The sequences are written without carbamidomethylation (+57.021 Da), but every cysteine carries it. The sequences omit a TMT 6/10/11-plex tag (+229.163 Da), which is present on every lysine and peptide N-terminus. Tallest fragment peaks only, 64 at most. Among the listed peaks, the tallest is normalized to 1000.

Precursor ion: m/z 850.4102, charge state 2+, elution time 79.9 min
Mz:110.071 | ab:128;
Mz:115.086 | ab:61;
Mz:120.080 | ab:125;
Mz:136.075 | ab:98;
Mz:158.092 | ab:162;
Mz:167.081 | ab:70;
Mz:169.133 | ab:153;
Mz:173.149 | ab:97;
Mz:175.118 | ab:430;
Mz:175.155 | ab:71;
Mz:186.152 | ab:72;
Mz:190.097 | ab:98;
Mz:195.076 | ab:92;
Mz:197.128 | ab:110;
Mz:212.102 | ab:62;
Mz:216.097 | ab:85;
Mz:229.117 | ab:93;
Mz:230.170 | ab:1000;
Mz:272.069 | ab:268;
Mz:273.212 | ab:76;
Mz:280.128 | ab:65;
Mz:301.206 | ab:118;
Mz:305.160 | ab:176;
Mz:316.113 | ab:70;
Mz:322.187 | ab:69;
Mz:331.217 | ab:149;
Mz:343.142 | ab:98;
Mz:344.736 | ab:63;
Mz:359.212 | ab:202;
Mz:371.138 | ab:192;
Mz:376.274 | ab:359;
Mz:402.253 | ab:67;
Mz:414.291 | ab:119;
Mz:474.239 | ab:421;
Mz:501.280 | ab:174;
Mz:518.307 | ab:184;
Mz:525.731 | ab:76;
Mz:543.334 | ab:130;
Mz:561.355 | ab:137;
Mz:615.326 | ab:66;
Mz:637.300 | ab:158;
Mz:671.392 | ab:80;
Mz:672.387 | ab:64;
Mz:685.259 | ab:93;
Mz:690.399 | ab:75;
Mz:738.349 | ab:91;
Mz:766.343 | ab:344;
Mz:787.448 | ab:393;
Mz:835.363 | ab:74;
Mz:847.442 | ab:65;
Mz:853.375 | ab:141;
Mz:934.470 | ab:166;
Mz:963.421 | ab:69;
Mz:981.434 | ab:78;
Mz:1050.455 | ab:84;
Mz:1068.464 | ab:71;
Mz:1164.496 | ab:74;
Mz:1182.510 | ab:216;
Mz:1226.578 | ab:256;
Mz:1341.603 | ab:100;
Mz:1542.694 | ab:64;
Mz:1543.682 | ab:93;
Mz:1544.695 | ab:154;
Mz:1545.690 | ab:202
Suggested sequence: EDYESQSNPVFR (confident)
Modified residues: only the fixed ones
Monoisotopic mass: 1698.8052 Da
Share of listed intensity explained: 60%
Bonds covered: 10 of 11
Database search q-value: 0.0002
Protein match: Chloride channel CLIC-like protein 1 (CLCC1, Q96S66)
Protein positions: 87-98
Taxon: Homo sapiens
Precursor neutral mass: 1698.806 Da
Order taken from the database: P9-V10
Peak annotations: 230.170 (whole tag), 175.118 (y1), 474.239 (b2), 766.343 (b4), 1226.578 (y10), 1182.510 (b8), 359.212 (b1), 518.307 (y4), 305.160 (y2-NH3), 501.280 (y4-NH3), 934.470 (y8), 158.092 (y1-NH3), 637.300 (b3), 169.133 (internal PV-CO), 331.217 (a1), 853.375 (b5), 120.080 (Imm-F), 197.128 (internal PV), 1341.603 (y11), 136.075 (Imm-Y), 738.349 (a4), 216.097 (internal SQ), 1050.455 (b7-H2O), 981.434 (b6), 1164.496 (b8-H2O), 835.363 (b5-H2O), 1068.464 (b7), 322.187 (y2), 963.421 (b6-H2O), 615.326 (y5-NH3), 847.442 (y7), 212.102 (internal NP)

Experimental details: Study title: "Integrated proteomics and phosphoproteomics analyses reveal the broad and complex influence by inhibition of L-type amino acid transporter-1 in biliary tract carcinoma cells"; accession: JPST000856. In terms of species, the sample is from Homo sapiens. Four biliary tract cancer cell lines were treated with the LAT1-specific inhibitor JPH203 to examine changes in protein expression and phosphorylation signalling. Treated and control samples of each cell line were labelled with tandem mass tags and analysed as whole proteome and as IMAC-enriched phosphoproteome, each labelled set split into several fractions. Experimental condition: strain: KKU-055; material: biliary tract cancer cells; extract: whole proteome. The enzyme used for digestion was trypsin. Data were collected on Q Exactive.